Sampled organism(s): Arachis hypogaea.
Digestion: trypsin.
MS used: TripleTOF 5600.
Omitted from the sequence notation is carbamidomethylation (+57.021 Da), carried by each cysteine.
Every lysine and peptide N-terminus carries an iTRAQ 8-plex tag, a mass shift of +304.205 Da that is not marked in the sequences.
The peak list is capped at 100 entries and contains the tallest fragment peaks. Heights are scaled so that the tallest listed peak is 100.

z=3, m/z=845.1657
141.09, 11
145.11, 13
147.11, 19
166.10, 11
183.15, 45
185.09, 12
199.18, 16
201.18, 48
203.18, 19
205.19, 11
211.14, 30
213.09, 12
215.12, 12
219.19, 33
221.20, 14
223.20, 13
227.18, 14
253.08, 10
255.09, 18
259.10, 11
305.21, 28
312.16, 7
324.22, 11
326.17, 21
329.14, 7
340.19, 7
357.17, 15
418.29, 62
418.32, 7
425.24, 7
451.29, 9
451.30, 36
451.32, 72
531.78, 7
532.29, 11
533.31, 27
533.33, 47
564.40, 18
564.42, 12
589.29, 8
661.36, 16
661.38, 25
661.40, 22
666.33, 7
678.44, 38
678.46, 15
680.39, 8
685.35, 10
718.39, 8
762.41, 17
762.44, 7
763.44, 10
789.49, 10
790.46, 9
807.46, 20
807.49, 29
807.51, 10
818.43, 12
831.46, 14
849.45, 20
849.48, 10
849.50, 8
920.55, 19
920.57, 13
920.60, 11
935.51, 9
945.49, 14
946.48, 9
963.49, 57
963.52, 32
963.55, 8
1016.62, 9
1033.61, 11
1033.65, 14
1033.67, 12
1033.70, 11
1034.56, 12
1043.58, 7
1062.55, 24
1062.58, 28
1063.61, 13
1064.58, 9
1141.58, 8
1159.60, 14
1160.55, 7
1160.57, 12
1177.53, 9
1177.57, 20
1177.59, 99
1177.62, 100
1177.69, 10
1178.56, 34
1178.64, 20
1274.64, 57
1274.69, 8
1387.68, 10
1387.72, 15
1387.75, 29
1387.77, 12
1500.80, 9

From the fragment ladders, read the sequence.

For precursor m/z 845.1657 and charge 3+: neutral mass 2532.475 Da.

For the y series, read from the C-terminus and start from water plus a proton (19.018):
y1 451.32: +432.30 = K(+304.21)
y2 564.40: +113.08 = L/I
y3 678.44: +114.04 = N
y4 807.49: +129.05 = E
y5 920.57: +113.08 = L/I
y6 1033.65: +113.08 = L/I
From the last y ion to the whole peptide (MH+): 1499.83 = residues not identified by this step

From a start of one proton (1.007), the b ions read from the N-terminal end:
b1 418.29: +417.28 = L/I with the terminal +304.21
b2 533.33: +115.04 = D
b3 661.38: +128.05 = Q
b4 762.44: +101.06 = T
b5 849.48: +87.04 = S
b7 1062.58: +213.10 = a gap that may be N + V (this step gives no order)
b8 1177.59: +115.01 = D
b9 1274.64: +97.05 = P
b11 1500.80: +226.16 = tentatively L/I + L/I

Putting the steps together: LDQTS<gap 213.10>DP<gap 226.16>LLENLK. This is not a full sequence. I and L are not distinguished.

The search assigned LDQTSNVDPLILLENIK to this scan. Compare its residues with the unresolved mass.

The gap of 213.10 is NV, calculated 213.111.
The gap of 226.16 is LI, calculated 226.168.
The peptide's calculated mass is 2532.462 Da.

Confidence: very high, 99%
Interpreted peaks: 305.21 = whole tag, 324.22 = internal PLI, 326.17 = internal DPL, 329.14 = internal NVD, 357.17 = internal LEN, 418.29 = b1, 425.24 = internal VDPL, 451.32 = y1, 533.33 = b2, 564.40 = y2, 661.38 = b3, 678.44 = y3, 762.44 = b4, 789.49 = y4-H2O, 790.46 = y4-NH3, 807.49 = y4, 831.46 = b5-H2O, 849.48 = b5, 920.57 = y5, 935.51 = a6, 945.49 = b6-H2O, 946.48 = b6-NH3, 963.49 = b6, 1016.62 = y6-NH3, 1033.65 = y6, 1062.58 = b7, 1159.60 = b8-H2O, 1160.57 = b8-NH3, 1177.59 = b8, 1274.64 = b9, 1387.75 = b10, 1500.80 = b11